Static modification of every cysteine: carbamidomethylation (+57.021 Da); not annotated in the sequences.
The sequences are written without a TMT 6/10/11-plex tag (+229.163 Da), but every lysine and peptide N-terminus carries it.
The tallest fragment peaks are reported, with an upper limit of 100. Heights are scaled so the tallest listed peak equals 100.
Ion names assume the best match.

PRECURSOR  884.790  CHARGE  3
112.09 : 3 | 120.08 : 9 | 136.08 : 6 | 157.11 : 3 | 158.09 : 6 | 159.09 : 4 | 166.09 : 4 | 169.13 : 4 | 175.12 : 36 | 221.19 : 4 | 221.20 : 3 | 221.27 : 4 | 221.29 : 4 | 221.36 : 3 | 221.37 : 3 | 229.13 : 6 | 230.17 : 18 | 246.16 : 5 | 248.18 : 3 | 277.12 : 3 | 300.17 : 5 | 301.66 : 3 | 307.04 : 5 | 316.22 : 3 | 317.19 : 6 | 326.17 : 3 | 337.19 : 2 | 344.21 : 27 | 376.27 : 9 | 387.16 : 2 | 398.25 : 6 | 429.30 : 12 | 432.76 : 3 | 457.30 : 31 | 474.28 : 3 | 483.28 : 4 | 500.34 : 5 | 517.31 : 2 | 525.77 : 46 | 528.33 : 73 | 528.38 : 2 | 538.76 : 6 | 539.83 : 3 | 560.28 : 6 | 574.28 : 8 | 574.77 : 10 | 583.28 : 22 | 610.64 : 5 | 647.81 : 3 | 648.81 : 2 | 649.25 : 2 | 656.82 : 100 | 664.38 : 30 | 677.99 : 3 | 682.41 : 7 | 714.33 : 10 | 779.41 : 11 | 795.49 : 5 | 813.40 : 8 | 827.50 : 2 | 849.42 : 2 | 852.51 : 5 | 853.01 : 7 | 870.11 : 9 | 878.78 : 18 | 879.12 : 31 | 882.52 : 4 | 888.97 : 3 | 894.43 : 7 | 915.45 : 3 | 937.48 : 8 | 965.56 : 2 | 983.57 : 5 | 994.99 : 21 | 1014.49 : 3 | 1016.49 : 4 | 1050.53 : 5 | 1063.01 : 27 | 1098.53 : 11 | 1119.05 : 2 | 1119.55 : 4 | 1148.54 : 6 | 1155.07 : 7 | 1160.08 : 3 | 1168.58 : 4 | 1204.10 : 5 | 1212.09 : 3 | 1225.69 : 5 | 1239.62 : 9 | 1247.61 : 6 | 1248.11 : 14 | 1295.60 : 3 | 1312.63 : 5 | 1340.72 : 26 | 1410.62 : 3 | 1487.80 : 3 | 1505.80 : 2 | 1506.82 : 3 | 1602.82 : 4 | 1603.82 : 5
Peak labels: 112.09 R-NH3 immonium, 120.08 F immonium, 157.11 y1-H2O, 158.09 y1-NH3, 175.12 y1, 229.13 y2-NH3, 230.17 cleaved tag, 246.16 y2, 300.17 y3-NH3, 316.22 a1, 317.19 y3, 344.21 b1, 387.16 int N[+0.9840]RD, 398.25 y4-H2O, 429.30 a2, 457.30 b2, 500.34 a3, 517.31 y5, 525.77 y9²⁺, 528.33 b3, 574.28 y10-H2O²⁺, 574.77 y10-NH3²⁺, 583.28 y10²⁺, 647.81 y11-H2O²⁺, 656.82 y11²⁺, 664.38 y6, 682.41 b5, 714.33 y12²⁺, 779.41 y7, 795.49 b6, 878.78 parent-H2O³⁺, 879.12 parent-NH3³⁺, 882.52 b7, 894.43 y8, 937.48 b15²⁺, 965.56 b8-H2O, 983.57 b8, 994.99 b16²⁺, 1014.49 y18²⁺, 1050.53 y9, 1063.01 y19²⁺, 1098.53 y20²⁺, 1119.05 b18²⁺, 1119.55 b18²⁺ iso1, 1148.54 y10-NH3, 1155.07 y21²⁺, 1160.08 b19-NH3²⁺, 1168.58 b19²⁺, 1204.10 b20²⁺, 1225.69 b10, 1239.62 b21²⁺, 1295.60 y11-NH3, 1312.63 y11, 1340.72 b11, 1410.62 y12-NH3, 1487.80 b12, 1602.82 b13, 1603.82 b13 iso1
Peptide matches: {"NLAPGLSTLEDFN[+0.9840]RDDFTVAAR": "99%"}
Modified residues: deamidation on N13
Monoisotopic mass: 2651.3394 Da
Intensity explained: 81%
Backbone bonds with an ion: 20 of 21
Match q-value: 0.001
Observed mass: 2651.348 Da
Residues the ladder does not order: L9-E10

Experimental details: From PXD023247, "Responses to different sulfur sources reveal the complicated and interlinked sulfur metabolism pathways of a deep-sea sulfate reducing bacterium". The sample was taken from Oceanidesulfovibrio marinus. The sample: run type: fraction series; strain: CS1; material: cells. Protein cleavage by trypsin. Run on Q Exactive Plus, fragmented with HCD.